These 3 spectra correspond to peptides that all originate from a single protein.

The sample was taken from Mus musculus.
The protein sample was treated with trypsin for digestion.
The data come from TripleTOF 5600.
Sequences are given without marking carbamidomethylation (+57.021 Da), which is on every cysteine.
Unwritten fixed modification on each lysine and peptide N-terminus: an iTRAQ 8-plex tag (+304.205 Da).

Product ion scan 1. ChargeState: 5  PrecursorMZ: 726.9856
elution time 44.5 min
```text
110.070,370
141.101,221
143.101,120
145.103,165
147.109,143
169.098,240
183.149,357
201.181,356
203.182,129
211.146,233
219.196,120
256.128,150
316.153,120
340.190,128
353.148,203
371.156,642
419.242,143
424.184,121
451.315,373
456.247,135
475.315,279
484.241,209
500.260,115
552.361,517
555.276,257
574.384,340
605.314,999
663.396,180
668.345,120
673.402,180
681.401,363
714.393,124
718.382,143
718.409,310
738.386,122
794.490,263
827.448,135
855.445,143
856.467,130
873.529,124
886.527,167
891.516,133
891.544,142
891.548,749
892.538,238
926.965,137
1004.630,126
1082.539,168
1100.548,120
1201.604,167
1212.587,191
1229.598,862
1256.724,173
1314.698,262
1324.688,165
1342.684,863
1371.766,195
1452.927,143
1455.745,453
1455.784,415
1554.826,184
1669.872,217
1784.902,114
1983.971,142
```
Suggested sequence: NADLHSGTELIVDNSMAPASDLALPLETK (0.99)
Assigned peaks:
451.315: y1 +K
552.361: y2 +T
681.401: y3 +E
794.490: y4 +L
891.544: y5 +P
1004.630: y6 +L
605.314: b3 +NAD
718.409: b4 +L
855.445: b5 +H
500.260: b7++ +SG
1100.548: b8 +T
1229.598: b9 +E
1342.684: b10 +L
1455.784: b11 +I
1554.826: b12 +V
1669.872: b13 +D
663.396: y3-H2O
873.529: y5-H2O
1082.539: b8-H2O
1212.587: b9-NH3
1324.688: b10-H2O
926.965: b15-H2O++
1983.971: b16-H2O
1201.604: a9
1314.698: a10
141.101: int AP-CO
169.098: int AP
256.128: int PAS
371.156: int PASD
484.241: int PASDL
555.276: int PASDLA
110.070: immonium H

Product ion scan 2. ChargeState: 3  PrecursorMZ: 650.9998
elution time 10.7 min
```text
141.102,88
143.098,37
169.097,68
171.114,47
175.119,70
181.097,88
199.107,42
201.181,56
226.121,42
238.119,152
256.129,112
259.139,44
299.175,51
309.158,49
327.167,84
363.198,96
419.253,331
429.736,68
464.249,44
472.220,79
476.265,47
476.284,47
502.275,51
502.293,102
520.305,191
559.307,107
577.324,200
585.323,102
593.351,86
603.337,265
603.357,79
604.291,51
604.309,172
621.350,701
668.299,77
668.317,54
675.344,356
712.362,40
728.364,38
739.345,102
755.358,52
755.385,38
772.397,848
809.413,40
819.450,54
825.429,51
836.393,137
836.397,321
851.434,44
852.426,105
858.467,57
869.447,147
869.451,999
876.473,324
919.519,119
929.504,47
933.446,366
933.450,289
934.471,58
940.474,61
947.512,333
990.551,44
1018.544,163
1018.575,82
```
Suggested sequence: NTTPTGAAPPAGM[Oxidation]TSTR (0.99)
Assigned peaks:
175.119: y1 +R
363.198: y3 +ST
464.249: y4 +T
668.299: y6 +GM[Oxidation]
739.345: y7 +A
836.393: y8 +P
933.446: y9 +P
419.253: b1 +N
520.305: b2 +T
621.350: b3 +T
819.450: b5 +PT
876.473: b6 +G
947.512: b7 +A
1018.544: b8 +A
259.139: y2-NH3
604.309: y6-CH4SO
675.344: y7-CH4SO
772.397: y8-CH4SO
869.447: y9-CH4SO
502.293: b2-H2O
603.337: b3-H2O
858.467: b6-H2O
929.504: b7-H2O
593.351: a3
919.519: a7
990.551: a8
226.121: int PAG
238.119: int PTG-H2O
256.129: int PTG
327.167: int PTGA

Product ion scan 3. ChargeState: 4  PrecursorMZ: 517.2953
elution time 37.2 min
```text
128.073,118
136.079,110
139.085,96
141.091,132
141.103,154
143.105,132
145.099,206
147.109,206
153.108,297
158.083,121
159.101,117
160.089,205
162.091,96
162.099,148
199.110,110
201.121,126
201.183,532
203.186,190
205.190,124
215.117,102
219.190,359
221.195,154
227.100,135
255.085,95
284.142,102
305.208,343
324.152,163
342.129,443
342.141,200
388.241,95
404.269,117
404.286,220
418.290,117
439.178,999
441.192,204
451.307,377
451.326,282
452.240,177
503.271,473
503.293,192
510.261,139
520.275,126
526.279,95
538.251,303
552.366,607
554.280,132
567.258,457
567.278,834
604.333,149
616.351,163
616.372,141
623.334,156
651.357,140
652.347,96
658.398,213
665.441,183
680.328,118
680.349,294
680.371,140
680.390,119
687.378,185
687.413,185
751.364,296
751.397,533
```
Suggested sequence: M[Oxidation]DLAPPEDVLLTK (0.99)
Assigned peaks:
451.326: y1 +K
552.366: y2 +T
665.441: y3 +L
658.398: y9++
452.240: b1 +M[Oxidation]
567.278: b2 +D
680.349: b3 +L
751.397: b4 +A
342.129: int PED
538.251: int PPEDV
554.280: int PEDVL

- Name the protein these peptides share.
  Microtubule-associated protein 4 (Map4, P27546).

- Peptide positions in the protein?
  MDLAPPEDVLLTK (357-369), NADLHSGTELIVDNSMAPASDLALPLETK (529-557), NTTPTGAAPPAGMTSTR (845-861).

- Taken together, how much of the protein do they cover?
  Residues covered: 59; residues in the protein: 1125; coverage: 5%.